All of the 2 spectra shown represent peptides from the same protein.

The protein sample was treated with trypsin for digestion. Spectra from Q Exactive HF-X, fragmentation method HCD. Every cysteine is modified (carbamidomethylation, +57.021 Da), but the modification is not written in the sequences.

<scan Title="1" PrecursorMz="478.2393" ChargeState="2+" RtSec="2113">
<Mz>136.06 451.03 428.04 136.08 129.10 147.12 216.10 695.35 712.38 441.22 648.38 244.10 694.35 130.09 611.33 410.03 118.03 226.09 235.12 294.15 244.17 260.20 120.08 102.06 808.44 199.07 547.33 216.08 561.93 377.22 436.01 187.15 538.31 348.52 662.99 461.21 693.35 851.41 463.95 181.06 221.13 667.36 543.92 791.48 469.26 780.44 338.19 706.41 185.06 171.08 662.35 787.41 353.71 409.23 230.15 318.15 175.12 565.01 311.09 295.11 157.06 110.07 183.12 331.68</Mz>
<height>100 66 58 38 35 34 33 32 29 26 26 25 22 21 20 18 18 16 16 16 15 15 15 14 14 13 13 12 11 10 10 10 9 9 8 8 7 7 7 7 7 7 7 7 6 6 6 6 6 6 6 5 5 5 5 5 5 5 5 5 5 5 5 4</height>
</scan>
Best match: NETGIFM(+15.99)K - confident, 99%
Peak annotations:
mz,ion
102.06,Imm-E
120.08,Imm-F
129.10,y1-18
130.09,y1-17
147.12,y1
216.10,a2
226.09,b2-18
230.15,y2-64
244.10,b2
294.15,y2
377.22,y3-64
441.22,y3
547.33,y5-64
611.33,y5
648.38,y6-64
695.35,y6-17
712.38,y6

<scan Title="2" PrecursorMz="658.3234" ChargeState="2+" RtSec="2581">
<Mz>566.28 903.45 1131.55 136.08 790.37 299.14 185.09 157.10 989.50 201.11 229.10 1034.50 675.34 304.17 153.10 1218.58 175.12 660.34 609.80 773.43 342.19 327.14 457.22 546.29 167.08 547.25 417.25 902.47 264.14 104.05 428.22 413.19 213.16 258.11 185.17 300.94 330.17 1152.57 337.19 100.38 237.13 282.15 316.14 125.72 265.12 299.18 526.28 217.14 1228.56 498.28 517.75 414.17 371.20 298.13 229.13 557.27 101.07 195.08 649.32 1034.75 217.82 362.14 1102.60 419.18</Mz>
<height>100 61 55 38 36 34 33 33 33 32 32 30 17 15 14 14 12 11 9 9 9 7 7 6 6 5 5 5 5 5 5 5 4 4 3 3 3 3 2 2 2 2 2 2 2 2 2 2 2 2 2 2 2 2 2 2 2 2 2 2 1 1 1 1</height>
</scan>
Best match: YYSELLQDER - confident, 99%
Peak annotations:
mz,ion
101.07,Imm-Q
136.08,Imm-Y
175.12,y1
299.14,a2
304.17,y2
327.14,b2
330.17,int SEL
414.17,b3
547.25,y4
649.32,precursor-18^2
660.34,y5
773.43,y6
902.47,y7
989.50,y8
1152.57,y9
Apparently also in the isolation window: PSPMLDEEIER, charge 2, m/z 658.31; its peaks: b2 185.09, b3 282.15, b4 413.19, y3 417.25, b5 526.28, y4 546.29, y5 675.34, y6 790.37, y7 903.45, y8 1034.50, y9 1131.55, y10 1218.58

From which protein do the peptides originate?
Uncharacterized protein (CNY62_02905, A0A291BW23, Brochothrix thermosphacta).

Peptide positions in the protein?
NETGIFMK (910-917), YYSELLQDER (974-983).

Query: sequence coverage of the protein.
18 of its 1141 residues (2%).